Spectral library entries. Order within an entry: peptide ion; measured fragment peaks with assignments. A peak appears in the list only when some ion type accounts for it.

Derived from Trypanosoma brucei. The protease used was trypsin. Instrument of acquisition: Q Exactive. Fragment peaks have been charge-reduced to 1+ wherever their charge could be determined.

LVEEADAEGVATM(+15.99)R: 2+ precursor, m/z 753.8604
102.055 : 5 Imm-E
175.119 : 25 y1
185.165 : 100 a2
213.160 : 48 b2
286.141 : 5 EGV internal
330.127 : 6 EEA internal
359.201 : 5 y3-CH4SO
430.241 : 6 y4-CH4SO
471.246 : 5 b4
494.238 : 23 y4
586.331 : 22 y6-CH4SO
639.309 : 24 b6-H2O
715.372 : 12 y7-CH4SO
779.373 : 11 y7
786.410 : 29 y8-CH4SO
850.394 : 9 y8
901.437 : 18 y9-CH4SO
965.427 : 29 y9
972.469 : 10 y10-CH4SO
1036.459 : 10 y10
Estimated probability: 0.99

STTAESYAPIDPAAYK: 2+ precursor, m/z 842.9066
102.056 : 11 Imm-E
129.103 : 23 y1-H2O
130.087 : 5 y1-NH3
136.076 : 21 Imm-Y
147.114 : 9 y1
171.077 : 6 b2-H2O
240.135 : 8 PAA internal
272.125 : 24 b3-H2O
284.126 : 6 DPA internal
288.120 : 6 AES internal
302.135 : 9 TAE internal
310.176 : 6 y2
326.171 : 13 PID internal
343.161 : 13 b4-H2O
355.164 : 6 DPAA internal
381.215 : 5 y3
403.198 : 10 PAAY internal
472.205 : 6 b5-H2O
549.305 : 100 y5
565.297 : 9 PIDPAA internal
664.337 : 11 y6
777.412 : 7 y7
874.470 : 90 y8
945.506 : 38 y9
1108.561 : 17 y10
1195.602 : 13 y11
Estimated probability: 0.99

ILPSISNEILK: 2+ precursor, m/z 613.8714
102.056 : 4 Imm-E
129.103 : 9 y1-H2O
130.087 : 6 y1-NH3
147.113 : 11 y1
199.181 : 36 a2
227.176 : 12 b2
260.198 : 6 y2
280.166 : 5 LPS-H2O internal
298.177 : 2 LPS internal
331.124 : 3 SNE internal
373.283 : 2 y3
385.210 : 2 PSIS internal
444.209 : 5 ISNE internal
616.370 : 3 y5
628.294 : 8 PSISNE internal
703.400 : 22 y6
816.485 : 23 y7
854.463 : 3 b8
903.518 : 41 y8
982.556 : 2 y9-H2O
1000.569 : 100 y9
Estimated probability: 0.99

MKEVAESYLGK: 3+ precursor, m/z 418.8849
101.108 : 2 Imm-K
102.056 : 24 Imm-E
104.054 : 21 Imm-M
129.103 : 45 y1-H2O
130.087 : 9 y1-NH3
136.076 : 100 Imm-Y
147.113 : 18 y1
186.124 : 11 y2-H2O
187.108 : 3 y2-NH3
204.135 : 58 y2
240.644 : 2 y4++
260.143 : 6 b2
300.156 : 3 EVA internal
317.219 : 44 y3
357.216 : 3 KEV internal
371.177 : 3 b3-H2O
389.187 : 10 b3
428.251 : 6 KEVA internal
480.283 : 17 y4
488.254 : 7 b4
531.297 : 13 a5
559.290 : 7 b5
567.315 : 38 y5
678.346 : 13 y6-H2O
696.357 : 14 y6
767.395 : 3 y7
1105.586 : 2 y10-H2O
1123.601 : 4 y10
Estimated probability: 0.99